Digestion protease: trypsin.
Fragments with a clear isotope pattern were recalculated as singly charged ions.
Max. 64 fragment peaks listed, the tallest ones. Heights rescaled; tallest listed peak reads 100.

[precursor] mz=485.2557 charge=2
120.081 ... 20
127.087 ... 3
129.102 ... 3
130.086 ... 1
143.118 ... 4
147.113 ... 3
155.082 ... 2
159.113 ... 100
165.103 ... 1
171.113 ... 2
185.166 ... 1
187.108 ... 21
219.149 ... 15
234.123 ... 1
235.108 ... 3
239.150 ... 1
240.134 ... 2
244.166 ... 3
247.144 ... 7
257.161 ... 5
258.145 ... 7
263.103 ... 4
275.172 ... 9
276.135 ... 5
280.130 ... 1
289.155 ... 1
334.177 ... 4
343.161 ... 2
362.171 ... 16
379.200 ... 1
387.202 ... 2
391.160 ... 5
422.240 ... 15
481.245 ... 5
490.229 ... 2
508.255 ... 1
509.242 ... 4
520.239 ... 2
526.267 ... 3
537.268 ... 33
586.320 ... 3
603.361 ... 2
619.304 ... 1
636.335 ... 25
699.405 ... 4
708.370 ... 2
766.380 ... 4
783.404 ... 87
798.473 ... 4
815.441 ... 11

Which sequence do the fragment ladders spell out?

The precursor is at m/z 485.2557, its charge is 2+, and its neutral mass is 968.497 Da.

The y series is read from the C-terminus and starts from water plus a proton (19.018):
y1 147.113: +128.095 = K
y2 275.172: +128.059 = Q
y3 422.240: +147.068 = F
y4 537.268: +115.028 = D
y5 636.335: +99.067 = V
y6 783.404: +147.069 = F
Between the last y ion and the whole peptide (MH+): 186.10 = a gap that could be S + V

b-ion series, N-terminus onward, starting at 1.007 (a proton):
b2 187.108: +186.101 = a gap that could be S + V
b3 334.177: +147.069 = F

That gives [186.101]FVDFQK; these steps do not settle the rest.

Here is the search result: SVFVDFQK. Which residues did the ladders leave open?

Gap 186.101 -> SV (186.100)
Calculated mass 968.497 Da; observed 968.497 Da.

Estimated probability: 0.99
Peak assignments: 120.081 [imm. F] | 129.102 [y1-H2O] | 130.086 [y1-NH3] | 147.113 [y1] | 159.113 [a2] | 187.108 [b2] | 219.149 [internal-VF-CO] | 235.108 [internal-DF-CO] | 247.144 [internal-VF] | 257.161 [y2-H2O] | 258.145 [y2-NH3] | 263.103 [internal-DF] | 275.172 [y2] | 276.135 [internal-FQ] | 334.177 [b3] | 362.171 [internal-FVD] | 391.160 [internal-DFQ] | 422.240 [y3] | 490.229 [internal-VDFQ] | 509.242 [internal-FVDF] | 520.239 [y4-NH3] | 537.268 [y4] | 619.304 [y5-NH3] | 636.335 [y5] | 766.380 [y6-NH3] | 783.404 [y6]